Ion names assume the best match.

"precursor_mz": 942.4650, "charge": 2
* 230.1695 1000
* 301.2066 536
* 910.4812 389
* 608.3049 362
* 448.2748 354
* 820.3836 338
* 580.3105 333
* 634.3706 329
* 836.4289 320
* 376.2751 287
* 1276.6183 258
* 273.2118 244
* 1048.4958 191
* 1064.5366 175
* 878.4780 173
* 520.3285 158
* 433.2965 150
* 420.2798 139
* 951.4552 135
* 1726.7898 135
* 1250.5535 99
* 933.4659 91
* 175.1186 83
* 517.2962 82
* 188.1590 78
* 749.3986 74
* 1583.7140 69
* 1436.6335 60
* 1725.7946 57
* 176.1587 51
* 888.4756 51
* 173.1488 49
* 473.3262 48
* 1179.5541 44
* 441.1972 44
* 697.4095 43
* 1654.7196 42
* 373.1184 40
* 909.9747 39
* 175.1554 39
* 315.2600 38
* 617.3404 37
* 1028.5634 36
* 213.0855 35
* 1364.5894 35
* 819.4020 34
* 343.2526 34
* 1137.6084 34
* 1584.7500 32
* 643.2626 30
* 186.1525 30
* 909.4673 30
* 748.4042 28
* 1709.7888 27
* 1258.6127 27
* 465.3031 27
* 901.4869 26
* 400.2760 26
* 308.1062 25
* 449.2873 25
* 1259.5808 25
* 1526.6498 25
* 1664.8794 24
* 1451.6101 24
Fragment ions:
376.2751  y1
433.2965  y2
520.3285  y3
634.3706  y4
749.3986  y5
836.4289  y6
951.4552  y7
1064.5366  y8
1276.6183  y10
1583.7140  y12
301.2066  b1
448.2748  b2
608.3049  b3
820.3836  b5
933.4659  b6
1048.4958  b7
1250.5535  b9
1364.5894  b10
617.3404  y4-NH3
819.4020  y6-NH3
1258.6127  y10-H2O
1259.5808  y10-NH3
273.2118  a1
420.2798  a2
580.3105  a3
213.0855  int. PD
308.1062  int. FC(+57.02)
373.1184  int. C(+57.02)PD
441.1972  int. PDLD
230.1695  whole tag
Call: (+229.16)-AFC(+57.02)PDLDSDNSGK(+229.16) (99%)
Chemical formula: C74[13C]8H128N18[15N]2O28S | Precursor error: +0.9 ppm | Matched intensity: 75% | Bond coverage: 11 of 12 | Measured neutral mass: 1882.915 Da | Residues the ladder does not order: P4-D5

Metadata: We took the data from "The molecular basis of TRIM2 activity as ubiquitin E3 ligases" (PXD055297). Species in the dataset: Homo sapiens and Mus musculus. enzyme=trypsin. Fragmentation technique: HCD.